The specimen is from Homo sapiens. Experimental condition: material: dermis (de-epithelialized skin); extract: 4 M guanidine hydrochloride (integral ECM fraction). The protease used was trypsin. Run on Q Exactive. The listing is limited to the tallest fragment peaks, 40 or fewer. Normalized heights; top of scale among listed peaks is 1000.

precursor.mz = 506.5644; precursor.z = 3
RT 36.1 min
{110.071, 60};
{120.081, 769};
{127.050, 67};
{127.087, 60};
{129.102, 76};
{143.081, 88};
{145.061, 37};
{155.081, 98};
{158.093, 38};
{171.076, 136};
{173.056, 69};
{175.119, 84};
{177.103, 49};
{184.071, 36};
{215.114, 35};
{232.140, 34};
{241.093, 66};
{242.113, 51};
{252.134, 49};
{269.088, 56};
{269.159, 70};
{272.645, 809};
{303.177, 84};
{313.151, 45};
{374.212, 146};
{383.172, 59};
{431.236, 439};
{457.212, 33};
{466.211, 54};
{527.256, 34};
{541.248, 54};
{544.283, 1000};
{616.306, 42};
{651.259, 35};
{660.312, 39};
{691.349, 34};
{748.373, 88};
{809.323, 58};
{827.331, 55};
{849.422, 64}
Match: GDGGPPGMTGFP[+15.9949]GAAGR
Match probability: 0.99
Elemental formula: C63H96N20O22S | Monoisotopic mass: 1516.6729 Da | Error: -1.0 ppm
Peak annotations:
ion	m/z
y1	175.119
y2	232.140
y3	303.177
y4	374.212
y5	431.236
y6	544.283
y6++	272.645
y7	691.349
y8	748.373
y9	849.422
b2	173.056
b10	827.331
y1-NH3	158.093
y2-NH3	215.114
y6-NH3	527.256
b4-H2O	269.088
b8-H2O	651.259
b10-H2O	809.323
a2	145.061
int(GP-CO)	127.087
int(AA)	143.081
int(GP)	155.081
int(P[+15.9949]G)	171.076
int(P[+15.9949]GA)	242.113
int(GPP)	252.134
int(P[+15.9949]GAA)	313.151
int(PPGM)	383.172
immonium F	120.081